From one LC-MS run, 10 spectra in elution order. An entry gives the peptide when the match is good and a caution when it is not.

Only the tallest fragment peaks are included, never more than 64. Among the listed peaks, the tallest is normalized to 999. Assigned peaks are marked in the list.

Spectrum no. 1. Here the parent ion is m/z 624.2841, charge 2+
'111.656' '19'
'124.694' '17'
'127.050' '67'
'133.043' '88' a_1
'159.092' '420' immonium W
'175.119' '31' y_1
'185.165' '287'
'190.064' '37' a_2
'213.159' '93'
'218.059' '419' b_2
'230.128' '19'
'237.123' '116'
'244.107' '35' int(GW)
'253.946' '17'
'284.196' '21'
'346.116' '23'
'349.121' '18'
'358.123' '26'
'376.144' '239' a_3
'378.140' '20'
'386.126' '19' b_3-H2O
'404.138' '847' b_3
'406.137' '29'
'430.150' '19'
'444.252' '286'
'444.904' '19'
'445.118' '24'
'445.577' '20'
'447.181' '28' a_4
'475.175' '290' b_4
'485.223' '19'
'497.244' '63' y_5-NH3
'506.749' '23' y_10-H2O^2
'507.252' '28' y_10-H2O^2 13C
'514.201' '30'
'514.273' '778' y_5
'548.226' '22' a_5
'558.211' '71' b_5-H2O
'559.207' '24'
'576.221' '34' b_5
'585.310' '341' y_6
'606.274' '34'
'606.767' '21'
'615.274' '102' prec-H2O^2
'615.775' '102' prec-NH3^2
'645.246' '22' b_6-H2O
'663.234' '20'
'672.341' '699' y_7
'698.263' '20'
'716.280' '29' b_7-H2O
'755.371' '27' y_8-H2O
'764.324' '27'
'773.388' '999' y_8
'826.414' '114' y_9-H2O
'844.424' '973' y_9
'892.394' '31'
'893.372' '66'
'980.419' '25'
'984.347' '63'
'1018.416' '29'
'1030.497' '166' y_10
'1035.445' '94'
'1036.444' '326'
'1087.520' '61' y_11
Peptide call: C(cam)GWATSAPGNAR
Estimated confidence: 99%
Mass error: +1.9 ppm
Order not shown by the fragments: P8-A11

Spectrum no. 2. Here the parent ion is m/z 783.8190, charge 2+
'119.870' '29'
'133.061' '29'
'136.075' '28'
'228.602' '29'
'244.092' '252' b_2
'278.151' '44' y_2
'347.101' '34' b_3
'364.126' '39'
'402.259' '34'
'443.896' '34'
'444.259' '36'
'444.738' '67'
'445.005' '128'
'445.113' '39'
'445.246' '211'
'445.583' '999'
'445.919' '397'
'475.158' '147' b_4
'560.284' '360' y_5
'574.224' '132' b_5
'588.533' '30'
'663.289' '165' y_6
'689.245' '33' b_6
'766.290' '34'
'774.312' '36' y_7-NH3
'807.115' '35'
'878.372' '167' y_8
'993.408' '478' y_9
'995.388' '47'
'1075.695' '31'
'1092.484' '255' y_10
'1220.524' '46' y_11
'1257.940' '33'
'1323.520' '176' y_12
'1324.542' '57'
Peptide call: DQCQVDSQCPGQMK
Estimated confidence: 99%
Mass error: -2.4 ppm
Order not shown by the fragments: D1-Q2, S7-Q8, P10-Q12, M13-K14

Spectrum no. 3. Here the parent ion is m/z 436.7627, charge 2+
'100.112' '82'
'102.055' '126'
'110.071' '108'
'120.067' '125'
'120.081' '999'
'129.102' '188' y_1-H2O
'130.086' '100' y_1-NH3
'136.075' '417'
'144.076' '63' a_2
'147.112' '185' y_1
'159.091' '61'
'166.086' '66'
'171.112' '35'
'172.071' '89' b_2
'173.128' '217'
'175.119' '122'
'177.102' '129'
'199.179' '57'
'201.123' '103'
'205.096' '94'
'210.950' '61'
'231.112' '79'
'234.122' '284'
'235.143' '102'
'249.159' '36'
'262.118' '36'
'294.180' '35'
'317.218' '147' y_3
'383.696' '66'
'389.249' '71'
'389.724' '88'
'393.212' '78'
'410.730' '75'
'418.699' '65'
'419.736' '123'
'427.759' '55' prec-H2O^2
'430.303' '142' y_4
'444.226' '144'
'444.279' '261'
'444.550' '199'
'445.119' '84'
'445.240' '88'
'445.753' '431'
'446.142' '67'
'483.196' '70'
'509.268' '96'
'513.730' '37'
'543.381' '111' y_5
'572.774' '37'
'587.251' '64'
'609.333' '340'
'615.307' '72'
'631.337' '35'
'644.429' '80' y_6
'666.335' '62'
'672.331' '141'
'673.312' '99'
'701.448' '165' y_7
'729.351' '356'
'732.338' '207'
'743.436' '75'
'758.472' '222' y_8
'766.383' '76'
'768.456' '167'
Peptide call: NGGTLLGLK
Estimated confidence: 99%
Mass error: -2.1 ppm
Order not shown by the fragments: G7-L8

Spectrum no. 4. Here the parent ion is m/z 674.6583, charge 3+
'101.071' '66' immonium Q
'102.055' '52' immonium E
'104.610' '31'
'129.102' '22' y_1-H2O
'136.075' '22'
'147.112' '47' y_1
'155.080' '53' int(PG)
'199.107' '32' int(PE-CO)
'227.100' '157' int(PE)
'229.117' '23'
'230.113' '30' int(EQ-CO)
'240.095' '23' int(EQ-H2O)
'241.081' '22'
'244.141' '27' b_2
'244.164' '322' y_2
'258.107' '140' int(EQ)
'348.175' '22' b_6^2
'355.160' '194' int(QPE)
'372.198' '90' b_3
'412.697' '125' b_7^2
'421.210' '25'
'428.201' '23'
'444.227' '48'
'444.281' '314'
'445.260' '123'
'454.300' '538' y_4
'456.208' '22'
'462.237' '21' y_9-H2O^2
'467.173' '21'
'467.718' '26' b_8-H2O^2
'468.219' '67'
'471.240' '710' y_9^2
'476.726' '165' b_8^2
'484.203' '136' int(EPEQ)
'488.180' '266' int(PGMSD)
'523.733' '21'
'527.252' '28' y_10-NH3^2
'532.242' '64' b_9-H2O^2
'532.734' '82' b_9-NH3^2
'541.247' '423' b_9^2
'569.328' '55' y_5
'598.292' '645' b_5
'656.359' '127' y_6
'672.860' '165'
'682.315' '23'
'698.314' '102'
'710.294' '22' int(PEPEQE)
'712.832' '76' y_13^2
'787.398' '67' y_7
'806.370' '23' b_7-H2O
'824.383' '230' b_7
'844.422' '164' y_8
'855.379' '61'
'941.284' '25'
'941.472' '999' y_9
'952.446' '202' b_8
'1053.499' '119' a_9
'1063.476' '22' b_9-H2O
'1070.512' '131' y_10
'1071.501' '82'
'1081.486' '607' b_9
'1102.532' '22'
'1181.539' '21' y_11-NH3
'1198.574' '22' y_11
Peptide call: SRQPEPEQEPGMSDPLPK
Estimated confidence: 99%
Mass error: +0.3 ppm
Order not shown by the fragments: S1-R2, P4-E5, P15-L16

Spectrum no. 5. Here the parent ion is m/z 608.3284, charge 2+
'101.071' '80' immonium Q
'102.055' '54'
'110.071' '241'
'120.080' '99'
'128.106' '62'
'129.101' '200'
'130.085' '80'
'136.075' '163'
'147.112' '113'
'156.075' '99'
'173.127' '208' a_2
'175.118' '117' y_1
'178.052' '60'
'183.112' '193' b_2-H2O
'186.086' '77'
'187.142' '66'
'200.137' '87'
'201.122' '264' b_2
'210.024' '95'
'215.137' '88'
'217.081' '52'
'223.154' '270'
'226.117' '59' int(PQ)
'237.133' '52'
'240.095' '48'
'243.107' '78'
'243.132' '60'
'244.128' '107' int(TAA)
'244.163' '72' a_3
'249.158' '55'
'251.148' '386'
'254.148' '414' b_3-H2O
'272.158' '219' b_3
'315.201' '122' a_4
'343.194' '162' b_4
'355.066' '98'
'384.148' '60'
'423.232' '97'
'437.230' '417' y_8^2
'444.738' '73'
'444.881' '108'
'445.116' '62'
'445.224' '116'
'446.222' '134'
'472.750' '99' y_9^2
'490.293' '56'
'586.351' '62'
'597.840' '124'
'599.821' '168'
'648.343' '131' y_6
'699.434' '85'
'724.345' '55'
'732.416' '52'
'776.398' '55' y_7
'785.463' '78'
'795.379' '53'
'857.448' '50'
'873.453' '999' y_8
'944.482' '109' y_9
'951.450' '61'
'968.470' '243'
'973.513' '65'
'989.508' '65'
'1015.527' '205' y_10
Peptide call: VTAAPQSVCALR
Estimated confidence: 99%
Mass error: -1.6 ppm
Order not shown by the fragments: V1-T2, S7-L11

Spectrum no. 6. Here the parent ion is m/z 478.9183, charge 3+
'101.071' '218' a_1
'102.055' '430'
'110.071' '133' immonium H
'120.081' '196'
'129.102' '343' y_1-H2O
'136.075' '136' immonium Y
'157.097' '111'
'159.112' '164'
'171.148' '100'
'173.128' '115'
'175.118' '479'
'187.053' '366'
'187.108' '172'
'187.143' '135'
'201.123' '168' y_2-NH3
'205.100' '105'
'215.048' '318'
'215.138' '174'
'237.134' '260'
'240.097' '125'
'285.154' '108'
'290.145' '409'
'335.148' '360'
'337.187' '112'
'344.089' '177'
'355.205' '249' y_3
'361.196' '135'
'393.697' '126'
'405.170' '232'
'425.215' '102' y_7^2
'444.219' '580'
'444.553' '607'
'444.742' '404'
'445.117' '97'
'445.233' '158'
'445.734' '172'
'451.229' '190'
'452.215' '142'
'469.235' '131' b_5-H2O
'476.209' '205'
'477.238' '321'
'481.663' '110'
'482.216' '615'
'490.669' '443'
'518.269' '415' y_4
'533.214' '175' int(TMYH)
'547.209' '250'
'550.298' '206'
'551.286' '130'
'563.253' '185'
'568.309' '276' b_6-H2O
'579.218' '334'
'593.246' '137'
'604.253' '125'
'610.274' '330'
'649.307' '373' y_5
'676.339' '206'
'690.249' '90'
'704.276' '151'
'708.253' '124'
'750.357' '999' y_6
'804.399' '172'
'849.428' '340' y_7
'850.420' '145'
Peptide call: QGTLSVVTMYHAK
Estimated confidence: 90%
Mass error: -0.4 ppm
Order not shown by the fragments: Q1-V6, H11-K13

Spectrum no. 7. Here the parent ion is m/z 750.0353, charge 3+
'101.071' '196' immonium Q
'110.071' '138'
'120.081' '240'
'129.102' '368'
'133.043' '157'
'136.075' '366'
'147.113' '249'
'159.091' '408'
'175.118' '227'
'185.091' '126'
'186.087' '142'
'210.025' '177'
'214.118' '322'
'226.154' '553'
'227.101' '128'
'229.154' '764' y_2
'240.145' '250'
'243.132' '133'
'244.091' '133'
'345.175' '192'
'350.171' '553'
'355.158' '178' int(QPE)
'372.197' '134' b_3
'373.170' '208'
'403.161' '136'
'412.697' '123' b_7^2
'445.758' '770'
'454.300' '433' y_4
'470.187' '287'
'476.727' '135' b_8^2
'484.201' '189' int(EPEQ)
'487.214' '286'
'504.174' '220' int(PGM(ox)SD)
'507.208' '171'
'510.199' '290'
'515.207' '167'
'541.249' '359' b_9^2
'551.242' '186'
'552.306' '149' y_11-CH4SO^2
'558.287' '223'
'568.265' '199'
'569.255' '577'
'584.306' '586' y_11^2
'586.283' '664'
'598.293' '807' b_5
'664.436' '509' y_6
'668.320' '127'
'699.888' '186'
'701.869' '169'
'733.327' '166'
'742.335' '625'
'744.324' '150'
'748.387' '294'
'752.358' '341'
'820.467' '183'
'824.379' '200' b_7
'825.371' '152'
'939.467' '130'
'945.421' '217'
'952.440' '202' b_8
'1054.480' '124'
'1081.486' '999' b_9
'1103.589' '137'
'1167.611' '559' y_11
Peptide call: SRQPEPEQEPGM(ox)SDPLPKPL
Estimated confidence: 55%
Alternative assignments: SRQPEPEQEP(ox)GMSDPLPKPL, probability 30%
The peaks do not settle the modification site.

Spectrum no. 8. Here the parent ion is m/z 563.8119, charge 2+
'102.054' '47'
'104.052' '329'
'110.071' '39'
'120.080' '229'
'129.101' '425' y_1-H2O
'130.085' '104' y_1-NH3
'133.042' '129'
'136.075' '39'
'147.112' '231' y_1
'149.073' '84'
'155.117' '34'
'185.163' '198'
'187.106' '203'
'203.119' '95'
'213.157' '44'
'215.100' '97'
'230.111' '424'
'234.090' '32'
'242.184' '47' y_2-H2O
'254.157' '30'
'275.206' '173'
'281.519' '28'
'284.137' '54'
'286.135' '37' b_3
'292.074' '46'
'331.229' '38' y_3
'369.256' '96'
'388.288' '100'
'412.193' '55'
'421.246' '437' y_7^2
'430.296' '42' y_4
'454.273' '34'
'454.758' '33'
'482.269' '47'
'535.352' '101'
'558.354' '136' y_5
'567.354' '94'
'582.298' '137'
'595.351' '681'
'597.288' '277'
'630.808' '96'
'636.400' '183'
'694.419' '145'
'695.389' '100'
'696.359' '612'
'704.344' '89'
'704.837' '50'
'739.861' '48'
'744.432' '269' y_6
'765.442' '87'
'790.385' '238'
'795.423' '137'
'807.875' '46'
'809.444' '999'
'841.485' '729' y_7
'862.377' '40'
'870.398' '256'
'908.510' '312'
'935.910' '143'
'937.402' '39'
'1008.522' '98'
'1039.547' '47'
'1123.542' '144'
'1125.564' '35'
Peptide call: GDLPWQVAIK
Estimated confidence: 99%
Mass error: -8.0 ppm
Order not shown by the fragments: G1-L3, A8-I9

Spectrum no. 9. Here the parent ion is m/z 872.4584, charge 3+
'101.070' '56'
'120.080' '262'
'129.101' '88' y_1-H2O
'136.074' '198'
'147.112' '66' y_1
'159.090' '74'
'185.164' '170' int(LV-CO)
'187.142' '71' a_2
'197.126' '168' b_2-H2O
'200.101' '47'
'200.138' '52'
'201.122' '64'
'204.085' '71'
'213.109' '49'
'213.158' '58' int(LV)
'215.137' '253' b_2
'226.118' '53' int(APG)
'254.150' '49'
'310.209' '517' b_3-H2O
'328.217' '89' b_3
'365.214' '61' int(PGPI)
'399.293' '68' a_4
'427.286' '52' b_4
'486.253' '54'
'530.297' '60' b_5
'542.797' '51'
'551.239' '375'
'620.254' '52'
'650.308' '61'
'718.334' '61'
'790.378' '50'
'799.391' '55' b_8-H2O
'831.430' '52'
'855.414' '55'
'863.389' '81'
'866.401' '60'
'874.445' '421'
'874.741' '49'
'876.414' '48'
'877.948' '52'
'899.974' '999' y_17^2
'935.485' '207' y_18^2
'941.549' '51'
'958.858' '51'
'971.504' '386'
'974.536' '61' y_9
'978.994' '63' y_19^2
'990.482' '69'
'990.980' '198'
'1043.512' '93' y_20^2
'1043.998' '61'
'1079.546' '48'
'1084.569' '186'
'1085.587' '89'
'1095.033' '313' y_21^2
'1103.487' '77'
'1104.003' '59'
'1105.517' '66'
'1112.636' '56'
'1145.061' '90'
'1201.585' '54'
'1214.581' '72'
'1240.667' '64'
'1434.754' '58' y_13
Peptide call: LTLVCESAPGPITMDLTGDLEALKK
Estimated confidence: 90%
Mass error: -2.4 ppm
Order not shown by the fragments: L1-T2, P9-I12, T13-L16, T17-K24

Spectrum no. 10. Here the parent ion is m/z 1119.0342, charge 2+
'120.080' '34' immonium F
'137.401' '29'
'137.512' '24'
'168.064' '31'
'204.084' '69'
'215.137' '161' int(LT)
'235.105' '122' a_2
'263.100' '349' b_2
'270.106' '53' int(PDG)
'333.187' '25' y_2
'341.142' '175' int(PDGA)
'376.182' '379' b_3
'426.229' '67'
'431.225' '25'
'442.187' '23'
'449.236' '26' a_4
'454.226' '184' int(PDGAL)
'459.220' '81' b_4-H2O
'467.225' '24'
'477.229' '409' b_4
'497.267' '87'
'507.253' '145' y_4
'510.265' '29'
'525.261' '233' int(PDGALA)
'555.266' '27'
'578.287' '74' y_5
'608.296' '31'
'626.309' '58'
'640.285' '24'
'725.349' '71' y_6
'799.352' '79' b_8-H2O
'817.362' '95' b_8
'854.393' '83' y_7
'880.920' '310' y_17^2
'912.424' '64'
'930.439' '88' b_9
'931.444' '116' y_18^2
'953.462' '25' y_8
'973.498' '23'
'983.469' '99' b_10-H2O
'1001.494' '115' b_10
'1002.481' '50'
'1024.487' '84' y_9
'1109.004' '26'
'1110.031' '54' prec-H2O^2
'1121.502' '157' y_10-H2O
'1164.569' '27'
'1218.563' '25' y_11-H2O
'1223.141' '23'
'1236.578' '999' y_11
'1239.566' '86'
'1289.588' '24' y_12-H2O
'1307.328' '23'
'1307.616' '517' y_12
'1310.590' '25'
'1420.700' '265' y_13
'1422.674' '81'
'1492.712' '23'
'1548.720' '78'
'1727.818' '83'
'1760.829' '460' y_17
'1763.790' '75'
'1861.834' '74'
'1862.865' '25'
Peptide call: DFLTPDGALAPDAVEFASSWK
Estimated confidence: 99%
Mass error: -6.7 ppm
Order not shown by the fragments: D1-F2, P5-A8, P11-D12, W20-K21

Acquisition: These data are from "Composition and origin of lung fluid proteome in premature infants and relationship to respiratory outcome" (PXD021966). Taxonomy: Homo sapiens. Global proteomics of tracheal aspirate and plasma from intubated extremely premature infants with lung injury, to find the composition and origin of lung fluid proteins and candidate biomarkers of later respiratory outcome. This deposit contains tracheal aspirate and plasma runs from different infants. Tracheal aspirate supernatants and plasma reduced with DTT, alkylated with iodoacetamide, trypsin digested; label-free nanoUPLC (NanoAcquity) MS/MS on Q Exactive Plus; Protein Prospector quantitation. Sample conditions: material: tracheal aspirate; clinical group: intubated premature infant with lung injury. The protease used was trypsin. The experiment used HCD for fragmentation.